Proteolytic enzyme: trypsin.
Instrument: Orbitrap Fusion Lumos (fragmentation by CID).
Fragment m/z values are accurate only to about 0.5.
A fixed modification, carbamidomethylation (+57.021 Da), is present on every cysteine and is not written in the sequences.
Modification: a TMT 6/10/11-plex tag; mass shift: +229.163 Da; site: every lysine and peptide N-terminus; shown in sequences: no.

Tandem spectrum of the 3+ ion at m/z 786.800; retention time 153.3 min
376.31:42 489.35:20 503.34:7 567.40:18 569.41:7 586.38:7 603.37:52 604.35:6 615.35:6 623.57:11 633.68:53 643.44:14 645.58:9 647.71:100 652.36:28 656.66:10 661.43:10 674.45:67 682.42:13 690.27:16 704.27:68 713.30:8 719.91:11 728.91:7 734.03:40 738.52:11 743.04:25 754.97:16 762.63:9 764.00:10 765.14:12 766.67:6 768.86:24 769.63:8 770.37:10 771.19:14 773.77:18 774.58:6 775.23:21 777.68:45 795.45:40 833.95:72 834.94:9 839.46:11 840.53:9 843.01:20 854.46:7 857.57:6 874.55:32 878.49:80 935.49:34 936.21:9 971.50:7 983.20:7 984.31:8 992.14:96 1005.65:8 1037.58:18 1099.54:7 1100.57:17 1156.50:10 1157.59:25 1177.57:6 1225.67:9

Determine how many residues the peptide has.
The peptide is 17 residues long.

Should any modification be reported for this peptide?
No modifications to list.

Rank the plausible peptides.
TTHLLPIQSTYSLANIK (99%)

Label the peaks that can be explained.
376.31 = y1, 489.35 = y2, 503.34 = b7++, 567.40 = b8++, 569.41 = b3, 586.38 = y3-NH3, 603.37 = y3, 652.36 = b10-H2O++, 661.43 = b10++, 674.45 = y4, 682.42 = b4, 734.03 = y11++, 743.04 = b11++, 795.45 = b5, 833.95 = b13-H2O++, 839.46 = y13++, 843.01 = b13++, 857.57 = y6-NH3, 874.55 = y6, 878.49 = b14++, 935.49 = b15++, 983.20 = b16-H2O++, 992.14 = b16++, 1005.65 = b7, 1037.58 = y7, 1225.67 = y9

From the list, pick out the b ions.
b3, b4, b5, b7, b8, b10, b11, b13, b14, b15 and b16.

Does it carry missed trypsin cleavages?
No site was missed.

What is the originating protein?
NK-tumor recognition protein (NKTR, P30414), residues 640 to 656.

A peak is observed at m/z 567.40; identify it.
The ion observed at m/z 567.40 is b8++. It represents the first 8 residues (TTHLLPIQ), charge 2+.